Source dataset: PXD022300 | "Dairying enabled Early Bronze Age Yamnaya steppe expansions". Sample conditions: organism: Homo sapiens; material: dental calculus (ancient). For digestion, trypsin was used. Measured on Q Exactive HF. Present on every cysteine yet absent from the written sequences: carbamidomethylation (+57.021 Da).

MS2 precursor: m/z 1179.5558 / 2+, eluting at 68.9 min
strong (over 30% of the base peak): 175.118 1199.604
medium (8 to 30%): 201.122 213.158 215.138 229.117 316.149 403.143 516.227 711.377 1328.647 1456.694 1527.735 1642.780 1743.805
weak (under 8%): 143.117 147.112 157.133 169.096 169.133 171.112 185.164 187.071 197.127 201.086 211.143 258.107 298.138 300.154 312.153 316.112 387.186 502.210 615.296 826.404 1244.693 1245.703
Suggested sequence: LSN(deam)AEVTDAQEPYLDFFLER
Probability correct: 99%
Modified residues: deamidation on N3; Calculated monoisotopic mass: 2357.1063 Da; Mass error: -3.9 ppm; Share of listed intensity explained: 83%; Bonds covered: 13 of 19; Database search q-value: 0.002; Measured neutral mass: 2357.097 Da; Order not fixed by the main ion series: L1-S2, P12-L14, F16-E19
Explained peaks: y1 at 175.118, internal N(deam)A at 187.071, internal AE at 201.086, b2 at 201.122, internal EV at 229.117, internal QE at 258.107, b3-H2O at 298.138, internal AEV at 300.154, internal N(deam)AE at 316.112, b3 at 316.149, b4 at 387.186, internal SN(deam)AE at 403.143, b5 at 516.227, b6 at 615.296, y5 at 711.377, y6 at 826.404, y9 at 1199.604, y10 at 1328.647, y11 at 1456.694, y12 at 1527.735, y13 at 1642.780, y14 at 1743.805